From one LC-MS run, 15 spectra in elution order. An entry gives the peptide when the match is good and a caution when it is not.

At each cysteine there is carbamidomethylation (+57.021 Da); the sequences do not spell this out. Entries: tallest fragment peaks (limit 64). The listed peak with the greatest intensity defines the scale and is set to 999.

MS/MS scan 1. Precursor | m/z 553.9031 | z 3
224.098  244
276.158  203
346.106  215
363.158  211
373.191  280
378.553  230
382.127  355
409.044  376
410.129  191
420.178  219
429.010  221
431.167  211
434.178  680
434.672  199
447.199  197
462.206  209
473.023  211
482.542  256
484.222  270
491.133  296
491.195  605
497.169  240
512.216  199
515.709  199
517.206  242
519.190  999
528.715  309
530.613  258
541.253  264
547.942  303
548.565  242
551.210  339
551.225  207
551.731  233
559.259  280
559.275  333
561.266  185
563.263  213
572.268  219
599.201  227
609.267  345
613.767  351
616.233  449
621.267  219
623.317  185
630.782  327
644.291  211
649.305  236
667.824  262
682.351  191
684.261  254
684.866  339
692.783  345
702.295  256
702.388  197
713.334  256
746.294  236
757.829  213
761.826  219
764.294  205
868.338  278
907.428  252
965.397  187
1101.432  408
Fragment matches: nothing assigned
Top hit: unidentified

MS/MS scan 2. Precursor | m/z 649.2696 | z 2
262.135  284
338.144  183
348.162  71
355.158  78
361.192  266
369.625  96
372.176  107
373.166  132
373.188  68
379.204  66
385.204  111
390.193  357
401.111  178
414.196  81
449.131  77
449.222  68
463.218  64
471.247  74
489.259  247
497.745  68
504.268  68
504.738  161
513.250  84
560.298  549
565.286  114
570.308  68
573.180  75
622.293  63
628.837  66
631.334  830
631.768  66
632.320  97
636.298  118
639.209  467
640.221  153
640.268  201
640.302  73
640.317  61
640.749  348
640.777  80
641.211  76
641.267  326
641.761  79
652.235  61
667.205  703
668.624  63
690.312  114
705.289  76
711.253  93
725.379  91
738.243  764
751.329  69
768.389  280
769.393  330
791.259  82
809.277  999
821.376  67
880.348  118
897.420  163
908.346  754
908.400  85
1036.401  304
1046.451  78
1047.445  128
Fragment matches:
* 262.135 = y(2)
* 390.193 = y(3)
* 489.259 = y(4)
* 560.298 = y(5)
* 631.334 = y(6)
* 768.389 = y(7)
* 449.222 = y(8) 2+
* 504.738 = y(9) 2+
* 401.111 = b(3)
* 667.205 = b(5)
* 738.243 = b(6)
* 369.625 = b(6) 2+
* 809.277 = b(7)
* 908.346 = b(8)
* 1036.401 = b(9)
* 373.166 = y(3)-NH3
* 471.247 = y(4)-H2O
* 791.259 = b(7)-H2O
* 639.209 = a(5)
* 880.348 = a(8)
* 640.268 = precursor-H2O 2+
* 640.749 = precursor-NH3 2+
* 338.144 = int EHA
* 379.204 = int HAAV
* 414.196 = int AVQD
Top hit: CEQ[-17.0265]EHAAVQDK
Confidence: medium

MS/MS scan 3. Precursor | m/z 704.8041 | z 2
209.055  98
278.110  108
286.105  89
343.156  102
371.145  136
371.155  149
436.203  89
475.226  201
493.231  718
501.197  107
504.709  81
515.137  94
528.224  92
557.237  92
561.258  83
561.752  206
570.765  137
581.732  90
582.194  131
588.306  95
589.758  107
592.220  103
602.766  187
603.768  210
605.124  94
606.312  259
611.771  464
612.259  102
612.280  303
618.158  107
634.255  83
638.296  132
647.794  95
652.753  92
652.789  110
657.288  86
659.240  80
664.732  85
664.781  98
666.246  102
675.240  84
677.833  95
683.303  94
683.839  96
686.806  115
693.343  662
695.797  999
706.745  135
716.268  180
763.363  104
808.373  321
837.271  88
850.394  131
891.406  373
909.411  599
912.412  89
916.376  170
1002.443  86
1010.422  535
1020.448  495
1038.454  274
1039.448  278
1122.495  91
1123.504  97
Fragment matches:
* 436.203 = y(4)
* 493.231 = y(5)
* 606.312 = y(6)
* 693.343 = y(7)
* 808.373 = y(8)
* 891.406 = y(9)
* 1020.448 = y(10)
* 561.258 = y(11) 2+
* 611.771 = y(12) 2+
* 716.268 = b(7)
* 916.376 = b(9)
* 475.226 = y(5)-H2O
* 588.306 = y(6)-H2O
* 1002.443 = y(10)-H2O
* 602.766 = y(12)-H2O 2+
* 638.296 = y(13)-H2O 2+
* 371.155 = b(4)-H2O
* 695.797 = precursor-H2O 2+
Top hit: DATTET[-18.0106]DSLGSSSR
Confidence: low
Alternative assignments: DATTE[-18.0106]TDSLGSSSR [very low]; DATT[-18.0106]ETDSLGSSSR [very low]; DAT[-18.0106]TETDSLGSSSR [very low]
The peaks do not settle the modification site.

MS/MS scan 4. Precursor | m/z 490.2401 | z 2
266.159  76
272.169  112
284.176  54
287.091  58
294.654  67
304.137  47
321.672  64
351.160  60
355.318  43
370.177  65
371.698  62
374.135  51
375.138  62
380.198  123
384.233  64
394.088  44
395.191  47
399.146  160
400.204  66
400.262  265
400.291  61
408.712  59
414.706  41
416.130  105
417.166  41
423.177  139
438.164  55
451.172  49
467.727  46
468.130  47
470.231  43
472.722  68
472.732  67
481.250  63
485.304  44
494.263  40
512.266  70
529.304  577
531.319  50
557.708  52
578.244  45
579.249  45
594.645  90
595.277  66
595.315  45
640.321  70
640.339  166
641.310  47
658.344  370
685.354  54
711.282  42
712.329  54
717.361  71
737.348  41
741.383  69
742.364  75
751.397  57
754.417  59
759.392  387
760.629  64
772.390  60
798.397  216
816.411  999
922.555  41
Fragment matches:
* 272.169 = y(2)
* 400.262 = y(3)
* 529.304 = y(4)
* 658.344 = y(5)
* 759.392 = y(6)
* 380.198 = y(6) 2+
* 816.411 = y(7)
* 408.712 = y(7) 2+
* 640.339 = y(5)-H2O
* 741.383 = y(6)-H2O
* 742.364 = y(6)-NH3
* 798.397 = y(7)-H2O
Top hit: YGTEEKPR
Confidence: high

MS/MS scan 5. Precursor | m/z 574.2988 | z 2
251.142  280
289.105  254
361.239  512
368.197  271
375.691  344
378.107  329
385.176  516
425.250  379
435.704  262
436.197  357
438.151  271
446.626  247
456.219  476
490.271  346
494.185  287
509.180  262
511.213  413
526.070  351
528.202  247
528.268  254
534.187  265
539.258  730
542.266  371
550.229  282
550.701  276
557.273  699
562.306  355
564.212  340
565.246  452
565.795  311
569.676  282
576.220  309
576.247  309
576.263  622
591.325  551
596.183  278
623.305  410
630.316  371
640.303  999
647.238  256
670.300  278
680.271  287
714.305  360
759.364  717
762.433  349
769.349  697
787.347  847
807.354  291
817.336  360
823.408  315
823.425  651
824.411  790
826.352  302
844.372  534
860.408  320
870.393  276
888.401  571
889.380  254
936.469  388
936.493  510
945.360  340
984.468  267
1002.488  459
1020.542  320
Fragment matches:
* 361.239 = y(3)
* 591.325 = y(5)
* 823.408 = y(7)
* 936.493 = y(8)
* 456.219 = b(4)
* 557.273 = b(5)
* 787.347 = b(7)
* 888.401 = b(8)
* 1002.488 = y(9)-NH3
* 539.258 = b(5)-H2O
* 640.303 = b(6)-H2O
* 769.349 = b(7)-H2O
* 870.393 = b(8)-H2O
* 984.468 = b(9)-NH3
* 759.364 = a(7)
* 860.408 = a(8)
Top hit: QT[-18.0106]IMTTETLK
Confidence: fairly high

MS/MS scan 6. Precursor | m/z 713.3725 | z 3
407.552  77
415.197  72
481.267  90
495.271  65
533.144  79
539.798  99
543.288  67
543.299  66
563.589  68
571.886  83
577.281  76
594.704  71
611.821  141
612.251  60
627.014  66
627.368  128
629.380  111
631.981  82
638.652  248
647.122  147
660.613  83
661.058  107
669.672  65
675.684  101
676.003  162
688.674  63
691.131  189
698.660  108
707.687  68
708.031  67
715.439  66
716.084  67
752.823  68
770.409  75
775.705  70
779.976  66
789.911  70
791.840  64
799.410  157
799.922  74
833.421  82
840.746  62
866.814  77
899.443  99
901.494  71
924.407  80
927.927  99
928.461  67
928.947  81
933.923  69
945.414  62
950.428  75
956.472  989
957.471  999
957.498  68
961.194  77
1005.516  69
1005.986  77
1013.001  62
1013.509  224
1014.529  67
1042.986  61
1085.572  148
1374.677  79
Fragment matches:
* 627.368 = y(5)
* 901.494 = y(7)
* 1085.572 = y(9)
* 543.299 = y(9) 2+
* 611.821 = y(10) 2+
* 899.443 = y(15) 2+
* 956.472 = y(17) 2+
* 1013.001 = y(18) 2+
* 675.684 = y(18) 3+
* 1374.677 = b(13)
* 789.911 = y(13)-H2O 2+
* 833.421 = y(14)-H2O 2+
* 799.410 = b(8)-H2O
Top hit: LLGGNSQFVHPSHHPEIIR
Confidence: fairly high

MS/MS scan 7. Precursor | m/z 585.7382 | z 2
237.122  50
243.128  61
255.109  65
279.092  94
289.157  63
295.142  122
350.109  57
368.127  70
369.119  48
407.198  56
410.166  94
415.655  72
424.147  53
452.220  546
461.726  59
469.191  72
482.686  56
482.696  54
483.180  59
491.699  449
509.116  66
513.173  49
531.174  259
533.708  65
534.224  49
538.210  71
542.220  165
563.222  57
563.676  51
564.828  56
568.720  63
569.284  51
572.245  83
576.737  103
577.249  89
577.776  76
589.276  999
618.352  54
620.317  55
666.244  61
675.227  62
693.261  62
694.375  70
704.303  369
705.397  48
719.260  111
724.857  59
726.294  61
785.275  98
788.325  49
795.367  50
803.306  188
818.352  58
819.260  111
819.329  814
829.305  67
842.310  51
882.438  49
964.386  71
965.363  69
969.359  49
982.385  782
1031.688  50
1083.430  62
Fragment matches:
* 289.157 = y(2)
* 452.220 = y(3)
* 589.276 = y(4)
* 295.142 = y(4) 2+
* 704.303 = y(5)
* 819.329 = y(6)
* 410.166 = y(6) 2+
* 982.385 = y(7)
* 491.699 = y(7) 2+
* 1083.430 = y(8)
* 542.220 = y(8) 2+
* 719.260 = b(6)
* 572.245 = y(4)-NH3
* 964.386 = y(7)-H2O
* 965.363 = y(7)-NH3
* 482.696 = y(7)-H2O 2+
* 483.180 = y(7)-NH3 2+
* 533.708 = y(8)-NH3 2+
* 576.737 = precursor-H2O 2+
* 279.092 = int YD
* 531.174 = int YDDH
Top hit: STYDDHYNR
Confidence: high

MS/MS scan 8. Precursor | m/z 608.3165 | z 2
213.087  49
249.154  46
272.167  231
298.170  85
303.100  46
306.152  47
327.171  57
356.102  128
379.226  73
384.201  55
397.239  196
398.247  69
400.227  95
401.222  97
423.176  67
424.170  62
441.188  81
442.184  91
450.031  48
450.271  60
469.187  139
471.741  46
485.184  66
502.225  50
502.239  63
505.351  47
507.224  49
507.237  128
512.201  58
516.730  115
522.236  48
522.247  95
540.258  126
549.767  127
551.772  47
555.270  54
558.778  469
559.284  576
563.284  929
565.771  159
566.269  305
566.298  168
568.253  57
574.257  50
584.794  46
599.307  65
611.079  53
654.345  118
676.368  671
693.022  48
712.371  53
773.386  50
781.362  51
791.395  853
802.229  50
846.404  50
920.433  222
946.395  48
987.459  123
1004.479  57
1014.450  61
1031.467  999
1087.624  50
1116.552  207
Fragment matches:
* 272.167 = y(2)
* 400.227 = y(3)
* 563.284 = y(4)
* 676.368 = y(5)
* 791.395 = y(6)
* 920.433 = y(7)
* 502.239 = y(8) 2+
* 1116.552 = y(9)
* 558.778 = y(9) 2+
* 540.258 = b(5)
* 773.386 = y(6)-H2O
* 522.247 = b(5)-H2O
* 599.307 = precursor-H2O 2+
* 441.188 = int LT[-18.0106]ED
* 559.284 = y(9) 2+ iso1
Top hit: VLT[-18.0106]EDIYQPR
Confidence: fairly high

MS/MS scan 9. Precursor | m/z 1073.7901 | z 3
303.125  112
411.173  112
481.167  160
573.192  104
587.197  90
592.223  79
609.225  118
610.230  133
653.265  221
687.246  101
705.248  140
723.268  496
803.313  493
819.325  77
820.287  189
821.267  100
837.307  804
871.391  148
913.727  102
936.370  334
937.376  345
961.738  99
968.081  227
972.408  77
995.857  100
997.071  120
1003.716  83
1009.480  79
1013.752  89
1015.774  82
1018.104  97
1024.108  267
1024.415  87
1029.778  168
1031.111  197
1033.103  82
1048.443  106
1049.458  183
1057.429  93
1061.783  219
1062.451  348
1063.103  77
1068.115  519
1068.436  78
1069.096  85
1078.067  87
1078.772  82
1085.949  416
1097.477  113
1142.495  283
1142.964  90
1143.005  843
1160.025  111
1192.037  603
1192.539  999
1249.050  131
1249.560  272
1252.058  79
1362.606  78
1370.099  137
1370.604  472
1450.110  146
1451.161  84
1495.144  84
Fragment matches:
* 481.167 = y(4)
* 609.225 = y(5)
* 723.268 = y(6)
* 837.307 = y(7)
* 936.370 = y(8)
* 1049.458 = y(9)
* 411.173 = b(3)
* 803.313 = b(7)
* 653.265 = b(11) 2+
* 1085.949 = b(19) 2+
* 1142.495 = b(20) 2+
* 1192.037 = b(21) 2+
* 1249.050 = b(22) 2+
* 1370.099 = b(24) 2+
* 1450.110 = b(25) 2+
* 303.125 = y(3)-H2O
* 705.248 = y(6)-H2O
* 820.287 = y(7)-NH3
* 1068.115 = precursor-NH3 3+
* 937.376 = y(8) iso1
* 1192.539 = b(21) 2+ iso1
* 1249.560 = b(22) 2+ iso1
Top hit: CIHSSAM[+15.9949]PQNYQDSLGHEVIVNNQCSTN
Confidence: fairly high

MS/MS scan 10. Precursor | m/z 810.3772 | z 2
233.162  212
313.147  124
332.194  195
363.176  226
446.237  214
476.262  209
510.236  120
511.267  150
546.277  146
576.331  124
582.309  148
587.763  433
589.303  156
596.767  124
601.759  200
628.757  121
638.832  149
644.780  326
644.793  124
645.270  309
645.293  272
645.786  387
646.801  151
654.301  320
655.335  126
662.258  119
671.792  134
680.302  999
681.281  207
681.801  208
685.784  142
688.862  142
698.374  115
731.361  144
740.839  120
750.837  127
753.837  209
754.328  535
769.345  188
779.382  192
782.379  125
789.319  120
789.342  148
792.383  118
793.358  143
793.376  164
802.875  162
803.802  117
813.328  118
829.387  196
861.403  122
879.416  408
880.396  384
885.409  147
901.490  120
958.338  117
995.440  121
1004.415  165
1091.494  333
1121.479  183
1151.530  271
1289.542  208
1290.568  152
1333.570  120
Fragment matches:
* 363.176 = y(3)
* 476.262 = y(4)
* 792.383 = y(7)
* 879.416 = y(8)
* 1091.494 = y(10)
* 587.763 = y(11) 2+
* 644.793 = y(12) 2+
* 680.302 = y(13) 2+
* 753.837 = y(14) 2+
* 332.194 = b(3)
* 446.237 = b(4)
* 885.409 = b(9)
* 861.403 = y(8)-H2O
* 671.792 = y(13)-NH3 2+
* 511.267 = b(5)-H2O
* 233.162 = a(2)
Top hit: IFANT[-18.0106]PDSGCVLGMR
Confidence: fairly high

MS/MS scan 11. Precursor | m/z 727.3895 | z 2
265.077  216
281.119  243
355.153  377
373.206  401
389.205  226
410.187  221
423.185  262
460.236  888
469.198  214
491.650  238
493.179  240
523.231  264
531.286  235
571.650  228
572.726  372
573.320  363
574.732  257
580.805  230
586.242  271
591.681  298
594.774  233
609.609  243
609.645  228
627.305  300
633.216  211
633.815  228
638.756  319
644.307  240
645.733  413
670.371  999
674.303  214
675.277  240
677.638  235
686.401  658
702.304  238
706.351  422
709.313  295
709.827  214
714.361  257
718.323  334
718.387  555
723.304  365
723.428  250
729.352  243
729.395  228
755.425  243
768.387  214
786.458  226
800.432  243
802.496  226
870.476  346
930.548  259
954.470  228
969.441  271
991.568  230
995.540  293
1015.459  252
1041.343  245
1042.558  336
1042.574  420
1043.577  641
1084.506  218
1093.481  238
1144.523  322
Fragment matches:
* 373.206 = y(3)
* 460.236 = y(4)
* 573.320 = y(5)
* 686.401 = y(6)
* 1042.574 = y(9)
* 670.371 = y(12) 2+
* 768.387 = b(7)
* 281.119 = b(3)-H2O
* 718.387 = precursor-H2O 2+
Top hit: NPSIN[+0.9840]QILLSPEK
Confidence: medium
Alternative assignments: NPSINQ[+0.9840]ILLSPEK [very low]
The peaks do not settle the modification site.

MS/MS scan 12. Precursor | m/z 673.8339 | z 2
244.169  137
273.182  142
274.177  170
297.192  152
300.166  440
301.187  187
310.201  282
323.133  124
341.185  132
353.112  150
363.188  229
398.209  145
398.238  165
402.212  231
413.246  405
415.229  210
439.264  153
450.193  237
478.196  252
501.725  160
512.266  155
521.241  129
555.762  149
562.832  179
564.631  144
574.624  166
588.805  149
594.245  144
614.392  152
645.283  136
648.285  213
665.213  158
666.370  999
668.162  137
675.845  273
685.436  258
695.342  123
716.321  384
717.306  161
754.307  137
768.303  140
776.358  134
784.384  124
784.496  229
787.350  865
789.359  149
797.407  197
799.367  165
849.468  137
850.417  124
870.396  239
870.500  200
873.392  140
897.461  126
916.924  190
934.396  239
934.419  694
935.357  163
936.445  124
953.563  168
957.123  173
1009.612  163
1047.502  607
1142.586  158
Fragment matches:
* 244.169 = y(2)
* 415.229 = y(4)
* 645.283 = y(6)
* 716.321 = y(7)
* 787.350 = y(8)
* 934.419 = y(9)
* 1047.502 = y(10)
* 300.166 = b(2)
* 341.185 = y(3)-NH3
* 398.209 = y(4)-NH3
Top hit: LWLFAADN[+0.9840]GNPK
Confidence: fairly high

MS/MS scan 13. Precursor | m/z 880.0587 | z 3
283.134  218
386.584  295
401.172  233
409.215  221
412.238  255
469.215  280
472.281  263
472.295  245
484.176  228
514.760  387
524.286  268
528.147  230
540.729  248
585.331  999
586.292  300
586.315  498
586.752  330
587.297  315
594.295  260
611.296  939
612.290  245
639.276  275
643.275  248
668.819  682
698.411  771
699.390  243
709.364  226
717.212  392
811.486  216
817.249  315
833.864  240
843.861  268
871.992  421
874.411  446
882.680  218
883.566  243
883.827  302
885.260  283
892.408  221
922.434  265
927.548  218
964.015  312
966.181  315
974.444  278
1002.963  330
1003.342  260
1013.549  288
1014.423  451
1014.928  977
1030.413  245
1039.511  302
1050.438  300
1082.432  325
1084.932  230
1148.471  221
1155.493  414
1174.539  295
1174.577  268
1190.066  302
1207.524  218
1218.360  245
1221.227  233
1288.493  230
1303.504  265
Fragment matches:
* 585.331 = y(5)
* 698.411 = y(6)
* 811.486 = y(7)
* 1013.549 = y(9)
* 587.297 = y(10) 2+
* 668.819 = y(11) 2+
* 1014.423 = y(17) 2+
* 1155.493 = y(20) 2+
* 611.296 = b(6)
* 833.864 = y(14)-H2O 2+
* 594.295 = b(6)-NH3
* 1014.928 = y(17) 2+ iso1
Top hit: NLTPNAPN[+0.9840]MCGMYCSDLLNPNLK
Confidence: medium
Alternative assignments: NLTPN[+0.9840]APNMCGMYCSDLLNPNLK [very low]
The peaks do not settle the modification site.

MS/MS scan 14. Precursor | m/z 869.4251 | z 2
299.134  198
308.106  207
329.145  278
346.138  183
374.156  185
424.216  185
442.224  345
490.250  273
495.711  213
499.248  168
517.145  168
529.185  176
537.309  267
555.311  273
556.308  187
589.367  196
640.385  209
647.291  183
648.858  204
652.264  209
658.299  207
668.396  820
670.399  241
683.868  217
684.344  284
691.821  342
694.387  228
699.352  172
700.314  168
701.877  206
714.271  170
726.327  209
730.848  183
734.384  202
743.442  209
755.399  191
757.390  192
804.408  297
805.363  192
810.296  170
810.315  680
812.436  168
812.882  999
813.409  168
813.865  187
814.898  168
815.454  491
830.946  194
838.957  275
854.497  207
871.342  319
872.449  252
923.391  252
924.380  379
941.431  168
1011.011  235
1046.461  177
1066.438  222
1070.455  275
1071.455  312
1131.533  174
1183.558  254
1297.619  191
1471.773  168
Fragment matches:
* 810.315 = y(6)
* 923.391 = y(7)
* 1070.455 = y(8)
* 1183.558 = y(9)
* 812.882 = y(14) 2+
* 442.224 = b(5)
* 555.311 = b(6)
* 668.396 = b(7)
* 815.454 = b(8)
* 424.216 = b(5)-H2O
* 537.309 = b(6)-H2O
* 329.145 = int PGSS
* 1071.455 = y(8) iso1
Top hit: LPGSSILFLCDMQEK
Confidence: fairly high

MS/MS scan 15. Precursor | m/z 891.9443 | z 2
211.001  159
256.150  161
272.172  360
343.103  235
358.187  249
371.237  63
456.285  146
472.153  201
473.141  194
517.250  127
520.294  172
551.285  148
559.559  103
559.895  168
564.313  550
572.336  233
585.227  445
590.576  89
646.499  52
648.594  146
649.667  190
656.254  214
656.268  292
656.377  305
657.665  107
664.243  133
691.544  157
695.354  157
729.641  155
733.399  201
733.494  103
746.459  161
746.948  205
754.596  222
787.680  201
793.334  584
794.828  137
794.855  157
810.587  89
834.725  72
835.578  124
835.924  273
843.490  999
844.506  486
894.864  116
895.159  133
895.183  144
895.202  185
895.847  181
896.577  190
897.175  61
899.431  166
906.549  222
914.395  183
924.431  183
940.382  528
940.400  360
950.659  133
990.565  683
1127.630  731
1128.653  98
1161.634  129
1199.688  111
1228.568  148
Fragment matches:
* 272.172 = y(2)
* 371.237 = y(3)
* 746.459 = y(6)
* 843.490 = y(7)
* 990.565 = y(8)
* 1127.630 = y(9)
* 564.313 = y(9) 2+
* 656.377 = y(11) 2+
* 343.103 = b(3)
* 472.153 = b(4)
* 585.227 = b(5)
* 656.268 = b(6)
* 793.334 = b(7)
* 940.400 = b(8)
Top hit: CAQ[-17.0265]ELAHFPYIVVPR
Confidence: medium

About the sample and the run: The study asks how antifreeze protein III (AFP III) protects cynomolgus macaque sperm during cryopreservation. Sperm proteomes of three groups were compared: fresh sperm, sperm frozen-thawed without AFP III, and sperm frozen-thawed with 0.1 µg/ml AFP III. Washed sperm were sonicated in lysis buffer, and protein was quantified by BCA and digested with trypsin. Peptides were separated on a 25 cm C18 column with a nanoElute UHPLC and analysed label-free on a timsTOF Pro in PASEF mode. The sample: organism: Macaca fascicularis; material: sperm. Digestion was done with trypsin. For these measurements the instrument was timsTOF Pro.